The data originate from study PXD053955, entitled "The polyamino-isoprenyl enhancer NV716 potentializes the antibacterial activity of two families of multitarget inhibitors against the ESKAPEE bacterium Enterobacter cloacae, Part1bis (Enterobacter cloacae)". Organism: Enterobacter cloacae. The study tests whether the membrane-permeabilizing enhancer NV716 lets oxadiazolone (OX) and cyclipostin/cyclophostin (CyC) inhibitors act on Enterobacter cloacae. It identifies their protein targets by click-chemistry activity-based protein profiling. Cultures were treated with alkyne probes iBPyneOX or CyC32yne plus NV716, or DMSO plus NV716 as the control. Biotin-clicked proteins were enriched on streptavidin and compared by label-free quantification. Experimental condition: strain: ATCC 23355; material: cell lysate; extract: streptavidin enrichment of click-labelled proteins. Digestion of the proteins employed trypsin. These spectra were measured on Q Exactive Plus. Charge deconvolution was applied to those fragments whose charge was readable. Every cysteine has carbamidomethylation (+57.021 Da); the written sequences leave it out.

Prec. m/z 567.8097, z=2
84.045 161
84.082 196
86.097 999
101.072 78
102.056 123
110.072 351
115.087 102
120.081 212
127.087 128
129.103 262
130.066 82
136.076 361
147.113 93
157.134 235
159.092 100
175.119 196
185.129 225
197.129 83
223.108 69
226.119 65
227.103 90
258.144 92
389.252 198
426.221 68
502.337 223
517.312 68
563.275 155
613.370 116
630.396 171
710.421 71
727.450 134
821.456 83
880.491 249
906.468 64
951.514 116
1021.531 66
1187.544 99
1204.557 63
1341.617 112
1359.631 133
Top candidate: IAEYADLAIR
Confidence in the match: 85%
Not ruled out: none
Molecular formula: C51H83N13O16 | Precursor mass error: -2.8 ppm | Backbone bonds with an ion: 4 of 9 | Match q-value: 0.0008 | Measured neutral mass: 1133.605 Da
Peak annotations:
imm E-H2O 84.045
imm L/I 86.097
imm E 102.056
imm Y 136.076
a2 157.134
y1 175.119
b2 185.129
y7 821.456
y9 1021.531